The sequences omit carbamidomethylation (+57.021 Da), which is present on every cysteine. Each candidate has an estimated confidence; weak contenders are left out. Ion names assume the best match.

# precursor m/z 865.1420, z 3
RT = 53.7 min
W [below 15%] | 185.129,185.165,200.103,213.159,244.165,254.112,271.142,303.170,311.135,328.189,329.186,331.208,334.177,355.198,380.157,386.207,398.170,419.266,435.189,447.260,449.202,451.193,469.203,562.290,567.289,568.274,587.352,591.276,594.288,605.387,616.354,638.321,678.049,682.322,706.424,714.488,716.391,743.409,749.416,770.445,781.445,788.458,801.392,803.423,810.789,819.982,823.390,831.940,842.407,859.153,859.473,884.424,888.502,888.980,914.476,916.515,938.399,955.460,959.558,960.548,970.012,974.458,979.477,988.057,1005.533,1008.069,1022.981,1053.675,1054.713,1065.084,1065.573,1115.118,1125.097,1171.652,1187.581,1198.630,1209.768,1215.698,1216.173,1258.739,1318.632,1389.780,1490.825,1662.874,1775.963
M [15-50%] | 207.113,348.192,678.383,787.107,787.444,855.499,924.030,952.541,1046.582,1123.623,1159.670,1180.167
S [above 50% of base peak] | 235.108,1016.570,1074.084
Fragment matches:
714.488  y6
1053.675  y9
1209.768  y10
605.387  y10++
706.424  y12++
770.445  y13++
819.982  y14++
855.499  y15++
924.030  y16++
952.541  y17++
988.057  y18++
1016.570  y19++
1074.084  y20++
1123.623  y21++
749.416  y21+++
1180.167  y22++
787.107  y22+++
810.789  y23+++
235.108  b2
348.192  b3
447.260  b4
562.290  b5
884.424  b9
955.460  b10
1065.084  y20-H2O++
1065.573  y20-NH3++
1171.652  y22-NH3++
207.113  a2
419.266  a4
859.473  precursor-NH3+++
185.129  int(AL)
185.165  int(LV-CO)
213.159  int(LV)
328.189  int(LVD)
386.207  int(AVQS)
787.444  y22+++ iso1
Peptide matches:
* YALVDGAGHAVQSDRPLELVTLIR, probability 99%
Modified residues: none | Formula: C115H189N33O35 | Calculated monoisotopic mass: 2592.4024 Da | Share of listed intensity explained: 65% | Protein: Hydrolase (FRAAL3995, Q0RIN1) | Residues: 285-308

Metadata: The biological source of the sample is Frankia alni ACN14a. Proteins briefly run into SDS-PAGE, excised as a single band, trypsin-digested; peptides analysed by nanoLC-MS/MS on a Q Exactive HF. The sample: strain: ACN14a. The digest was prepared with trypsin.